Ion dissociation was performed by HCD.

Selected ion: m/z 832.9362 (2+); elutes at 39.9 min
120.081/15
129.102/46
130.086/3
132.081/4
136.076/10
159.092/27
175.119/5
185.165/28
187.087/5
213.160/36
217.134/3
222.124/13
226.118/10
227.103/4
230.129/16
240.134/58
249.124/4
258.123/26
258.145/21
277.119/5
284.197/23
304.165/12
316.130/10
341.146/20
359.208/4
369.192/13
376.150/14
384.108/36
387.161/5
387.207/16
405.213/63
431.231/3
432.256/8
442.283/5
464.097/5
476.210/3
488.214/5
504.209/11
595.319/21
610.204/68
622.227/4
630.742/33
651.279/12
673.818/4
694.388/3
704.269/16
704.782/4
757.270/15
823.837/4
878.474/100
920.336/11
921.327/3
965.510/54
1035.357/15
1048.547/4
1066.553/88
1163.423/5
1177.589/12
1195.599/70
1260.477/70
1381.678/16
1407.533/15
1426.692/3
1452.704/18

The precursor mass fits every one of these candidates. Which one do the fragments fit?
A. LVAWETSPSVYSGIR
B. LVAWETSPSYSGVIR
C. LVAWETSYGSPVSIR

A (LVAWETSPSVYSGIR).

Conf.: 99%
Assignments: Imm-Y 136.076, Imm-W 159.092, y1 175.119, a2 185.165, b2 213.160, int(AW-28) 230.129, int(SGI-18) 240.134, int(AW) 258.123, int(SGI) 258.145, b3 284.197, int(WE) 316.130, y8-17^2+ 431.231, y4 432.256, int(AWET) 488.214, int(WETS) 504.209, y5 595.319, y6 694.388, y8 878.474, y9 965.510, y10-18 1048.547, y10 1066.553, y11-18 1177.589, y11 1195.599, y12 1381.678, y13 1452.704